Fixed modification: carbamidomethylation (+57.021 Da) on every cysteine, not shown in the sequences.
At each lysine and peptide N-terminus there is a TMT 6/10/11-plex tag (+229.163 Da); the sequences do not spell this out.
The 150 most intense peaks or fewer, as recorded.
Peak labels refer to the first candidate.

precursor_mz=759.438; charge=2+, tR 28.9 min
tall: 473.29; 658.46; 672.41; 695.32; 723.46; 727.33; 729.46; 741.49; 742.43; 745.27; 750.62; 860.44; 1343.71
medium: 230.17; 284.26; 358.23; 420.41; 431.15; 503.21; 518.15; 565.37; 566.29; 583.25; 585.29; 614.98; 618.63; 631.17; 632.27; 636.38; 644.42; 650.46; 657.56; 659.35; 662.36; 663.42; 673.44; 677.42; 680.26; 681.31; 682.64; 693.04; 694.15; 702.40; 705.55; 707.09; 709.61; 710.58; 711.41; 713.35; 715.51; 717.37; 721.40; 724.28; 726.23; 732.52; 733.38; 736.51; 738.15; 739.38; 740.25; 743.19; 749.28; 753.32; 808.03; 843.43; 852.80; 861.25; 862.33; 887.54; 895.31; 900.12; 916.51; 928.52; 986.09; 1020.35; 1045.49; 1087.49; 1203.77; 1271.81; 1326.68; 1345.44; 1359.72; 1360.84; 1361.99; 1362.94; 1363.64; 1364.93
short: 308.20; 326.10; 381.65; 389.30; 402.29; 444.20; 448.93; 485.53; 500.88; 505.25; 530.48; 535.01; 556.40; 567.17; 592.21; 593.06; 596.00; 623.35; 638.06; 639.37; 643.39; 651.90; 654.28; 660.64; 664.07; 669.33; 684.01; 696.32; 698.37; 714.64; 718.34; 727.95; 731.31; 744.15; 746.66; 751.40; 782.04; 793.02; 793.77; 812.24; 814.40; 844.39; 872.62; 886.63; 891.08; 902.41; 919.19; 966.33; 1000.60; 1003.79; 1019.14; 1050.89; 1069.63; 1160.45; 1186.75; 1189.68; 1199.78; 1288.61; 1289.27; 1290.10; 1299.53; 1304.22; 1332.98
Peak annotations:
mz,ion
389.30,y3
518.15,y4
632.27,y5
860.44,y7
658.46,b2
886.63,b4
1000.60,b5
565.37,b6²⁺
1343.71,b8
672.41,b8²⁺
843.43,y7-NH3
1326.68,b8-NH3
729.46,a3
750.62,precursor-H2O²⁺
659.35,b2 isotope
844.39,y7-NH3 isotope
861.25,y7 isotope
Best hit: AKVENEVDR (confidence 95%)
PTMs: only the fixed ones; Theoretical neutral mass: 1516.8615 Da; Share of listed intensity explained: 28%; Precursor neutral mass: 1516.861 Da

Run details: The material is from Homo sapiens. The sample: fraction: 17. The digest was prepared with trypsin. Fragmentation by CID; spectra measured on Orbitrap Fusion Lumos. Low-resolution MS/MS; allow 0.5 m/z on fragment masses.